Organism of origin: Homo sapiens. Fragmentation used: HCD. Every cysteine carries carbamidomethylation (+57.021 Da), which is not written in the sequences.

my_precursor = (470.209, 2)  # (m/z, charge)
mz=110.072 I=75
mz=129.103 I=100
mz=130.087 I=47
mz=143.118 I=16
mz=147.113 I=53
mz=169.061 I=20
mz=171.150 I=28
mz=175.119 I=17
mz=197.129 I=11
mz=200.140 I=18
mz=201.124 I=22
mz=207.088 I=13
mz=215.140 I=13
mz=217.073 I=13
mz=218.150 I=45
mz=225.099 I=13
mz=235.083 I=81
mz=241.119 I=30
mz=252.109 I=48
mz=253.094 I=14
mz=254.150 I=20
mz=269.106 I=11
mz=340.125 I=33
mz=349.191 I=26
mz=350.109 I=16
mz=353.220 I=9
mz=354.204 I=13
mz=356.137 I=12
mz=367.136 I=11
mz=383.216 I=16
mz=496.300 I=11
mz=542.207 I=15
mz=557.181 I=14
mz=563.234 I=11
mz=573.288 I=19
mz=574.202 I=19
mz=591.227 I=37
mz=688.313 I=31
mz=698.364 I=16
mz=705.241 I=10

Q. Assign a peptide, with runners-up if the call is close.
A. NHDSHMAK
ID confidence: 98%

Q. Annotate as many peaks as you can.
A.
| m/z | ion |
|---|---|
| 110.072 | imm. H |
| 129.103 | y1-H2O |
| 130.087 | y1-NH3 |
| 147.113 | y1 |
| 200.140 | y2-H2O |
| 201.124 | y2-NH3 |
| 207.088 | int. SH-H2O |
| 218.150 | y2 |
| 225.099 | int. SH |
| 235.083 | b2-NH3 |
| 252.109 | b2 |
| 253.094 | int. HD |
| 269.106 | int. HM |
| 340.125 | int. HDS |
| 349.191 | y3 |
| 350.109 | b3-NH3 |
| 356.137 | int. SHM |
| 367.136 | b3 |
| 563.234 | a5 |
| 573.288 | y5 |
| 574.202 | b5-NH3 |
| 591.227 | b5 |
| 688.313 | y6 |
| 705.241 | b6-NH3 |